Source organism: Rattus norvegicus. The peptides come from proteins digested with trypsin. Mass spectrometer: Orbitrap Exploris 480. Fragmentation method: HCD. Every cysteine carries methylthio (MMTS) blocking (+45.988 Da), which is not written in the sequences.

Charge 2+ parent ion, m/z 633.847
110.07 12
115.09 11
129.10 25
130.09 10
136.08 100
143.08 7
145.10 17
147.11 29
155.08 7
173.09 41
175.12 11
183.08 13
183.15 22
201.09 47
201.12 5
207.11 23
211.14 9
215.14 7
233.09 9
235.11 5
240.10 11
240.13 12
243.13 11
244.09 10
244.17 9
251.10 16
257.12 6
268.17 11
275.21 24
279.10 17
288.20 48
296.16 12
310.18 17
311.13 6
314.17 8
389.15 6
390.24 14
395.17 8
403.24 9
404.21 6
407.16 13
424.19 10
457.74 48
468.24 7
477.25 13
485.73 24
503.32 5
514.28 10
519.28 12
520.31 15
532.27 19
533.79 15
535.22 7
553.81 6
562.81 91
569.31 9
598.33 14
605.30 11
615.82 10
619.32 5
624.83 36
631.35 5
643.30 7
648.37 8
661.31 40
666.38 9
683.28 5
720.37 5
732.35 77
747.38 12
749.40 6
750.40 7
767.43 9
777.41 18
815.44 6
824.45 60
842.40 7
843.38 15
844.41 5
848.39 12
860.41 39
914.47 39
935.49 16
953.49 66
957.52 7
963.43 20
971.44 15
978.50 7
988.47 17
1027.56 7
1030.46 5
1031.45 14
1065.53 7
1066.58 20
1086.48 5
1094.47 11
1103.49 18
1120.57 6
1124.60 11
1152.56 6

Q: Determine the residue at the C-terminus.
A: Lysine [K].

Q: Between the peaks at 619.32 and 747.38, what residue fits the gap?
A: Subtraction gives 128.06, which matches the residue mass of glutamine (Q) (128.06).

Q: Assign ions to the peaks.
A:
147.11 y1 +K
310.18 y2 +Y
520.31 y4 +PL
648.37 y5 +Q
777.41 y6 +E
914.47 y7 +H
457.74 y7++
1027.56 y8 +I
514.28 y8++
1124.60 y9 +P
562.81 y9++
598.33 y10++ +A
143.08 b2 +AA
240.13 b3 +P
619.32 b6 +IHE
747.38 b7 +Q
957.52 b9 +PL
1120.57 b10 +Y
129.10 y1-H2O
130.09 y1-NH3
631.35 y5-NH3
553.81 y9-H2O++
115.09 a2
395.17 int. HEQ
468.24 int. EQPL
605.30 int. PIHEQ
110.07 Imm-H
136.08 Imm-Y

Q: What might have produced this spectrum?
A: AAPIHEQPLYK 0.99
Another precursor seems to contribute: YDQQAEEDLR, 2+, precursor 633.78. Ions: y1 175.12, b2 279.10, y2 288.20, b3 407.16, y4 532.27, y5 661.31, y6 732.35, y7 860.41, y8 988.47, y9 1103.49